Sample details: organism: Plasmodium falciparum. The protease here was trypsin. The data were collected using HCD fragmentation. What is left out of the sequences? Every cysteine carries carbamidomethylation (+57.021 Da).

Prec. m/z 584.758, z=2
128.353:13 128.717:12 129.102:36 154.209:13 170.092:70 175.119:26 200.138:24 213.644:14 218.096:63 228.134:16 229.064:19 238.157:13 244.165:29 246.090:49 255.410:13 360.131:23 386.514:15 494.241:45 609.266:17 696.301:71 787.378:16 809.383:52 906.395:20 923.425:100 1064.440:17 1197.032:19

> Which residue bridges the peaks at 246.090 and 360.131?
For a gap of 114.041, the match is asparagine (N), with residue mass 114.043.

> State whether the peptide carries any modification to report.
No reportable modification.

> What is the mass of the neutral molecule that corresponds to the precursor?
1167.501 Da, which is the difference m/z − 1.00728 multiplied by 2.

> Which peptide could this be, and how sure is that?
{"NMNISDSTMR": "very high"}

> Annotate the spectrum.
175.12  y(1)
494.24  y(4)
609.27  y(5)
696.30  y(6)
809.38  y(7)
923.43  y(8)
246.09  b(2)
360.13  b(3)
906.40  y(8)-NH3
229.06  b(2)-NH3
218.10  a(2)
200.14  NI-CO internal
228.13  NI internal